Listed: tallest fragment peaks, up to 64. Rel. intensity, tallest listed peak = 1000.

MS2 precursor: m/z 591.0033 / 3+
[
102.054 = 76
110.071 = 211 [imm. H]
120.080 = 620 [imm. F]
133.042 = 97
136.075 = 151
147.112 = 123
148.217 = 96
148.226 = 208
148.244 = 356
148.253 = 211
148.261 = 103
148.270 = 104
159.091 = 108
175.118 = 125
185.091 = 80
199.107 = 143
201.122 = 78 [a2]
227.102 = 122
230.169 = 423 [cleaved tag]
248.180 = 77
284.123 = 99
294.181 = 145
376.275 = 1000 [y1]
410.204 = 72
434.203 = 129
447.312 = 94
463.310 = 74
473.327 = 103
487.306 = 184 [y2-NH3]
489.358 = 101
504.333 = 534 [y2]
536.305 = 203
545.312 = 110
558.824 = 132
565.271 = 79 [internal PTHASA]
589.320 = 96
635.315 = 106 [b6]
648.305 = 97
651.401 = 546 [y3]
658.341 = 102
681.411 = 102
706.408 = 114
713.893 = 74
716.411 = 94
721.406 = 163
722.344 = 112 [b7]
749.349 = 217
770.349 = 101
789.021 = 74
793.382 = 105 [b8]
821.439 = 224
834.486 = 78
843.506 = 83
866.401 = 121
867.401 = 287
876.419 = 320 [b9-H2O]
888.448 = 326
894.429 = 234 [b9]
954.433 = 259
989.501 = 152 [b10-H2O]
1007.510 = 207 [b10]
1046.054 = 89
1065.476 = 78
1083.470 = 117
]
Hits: {"LDPTHASATLLFQK[+229.1629]": 0.99}
Modifications: a TMT 6/10/11-plex tag on K14
Chemical formula: C78[13C]4H132N19[15N]O23
Precursor mass error: +0.1 ppm
Backbone bonds with an ion: 8 of 13
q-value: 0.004
Organism: Felis catus

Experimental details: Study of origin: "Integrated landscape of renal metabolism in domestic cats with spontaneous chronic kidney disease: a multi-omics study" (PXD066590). Species: Felis catus. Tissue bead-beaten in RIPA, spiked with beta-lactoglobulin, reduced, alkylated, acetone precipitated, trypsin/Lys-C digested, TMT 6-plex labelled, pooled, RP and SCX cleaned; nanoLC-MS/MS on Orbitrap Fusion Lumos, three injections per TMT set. Conditions of this sample: material: kidney cortex. The sample was digested using trypsin. Acquisition instrument: Orbitrap Fusion Lumos.